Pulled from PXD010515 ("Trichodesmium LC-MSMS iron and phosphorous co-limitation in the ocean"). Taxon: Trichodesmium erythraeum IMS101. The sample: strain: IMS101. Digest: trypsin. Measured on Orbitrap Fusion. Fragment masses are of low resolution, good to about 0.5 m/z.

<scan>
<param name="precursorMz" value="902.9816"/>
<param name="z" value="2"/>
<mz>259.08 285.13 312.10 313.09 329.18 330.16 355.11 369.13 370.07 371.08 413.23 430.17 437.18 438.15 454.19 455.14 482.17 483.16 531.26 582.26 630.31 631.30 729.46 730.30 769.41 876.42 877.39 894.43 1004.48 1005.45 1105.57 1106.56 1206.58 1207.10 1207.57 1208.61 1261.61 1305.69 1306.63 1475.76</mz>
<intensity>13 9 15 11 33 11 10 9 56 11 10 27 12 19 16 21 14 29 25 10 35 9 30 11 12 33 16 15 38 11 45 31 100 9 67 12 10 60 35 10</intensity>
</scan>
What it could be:
* QSNGLVTTQFVVTTPGR [confident, 99%]
Molecular formula: C78H129N23O26; Theoretical neutral mass: 1803.9479 Da; Explained intensity: 74%; Precursor neutral mass: 1803.949 Da; Order taken from the database: Q1-N3, G4-L5, P15-R17
Fragment matches:
- y11, 1206.58
- y12, 1305.69
- b4-NH3, 370.07
- y10, 1105.57
- y9, 1004.48
- y12 isotope, 1306.63
- y6, 630.31
- y3, 329.18
- y8, 876.42
- y10 isotope, 1106.56
- y7, 729.46
- b5-NH3, 483.16
- y4, 430.17
- y5, 531.26
- y8 isotope, 877.39
- b3-H2O or y3-NH3, 312.10
- b5-H2O, 482.17
- y7 isotope, 730.30
- b4-NH3 isotope, 371.08
- y9 isotope, 1005.45
- b6-NH3, 582.26
- y4-NH3, 413.23
- y14, 1475.76
- y6 isotope, 631.30
- b4-H2O, 369.13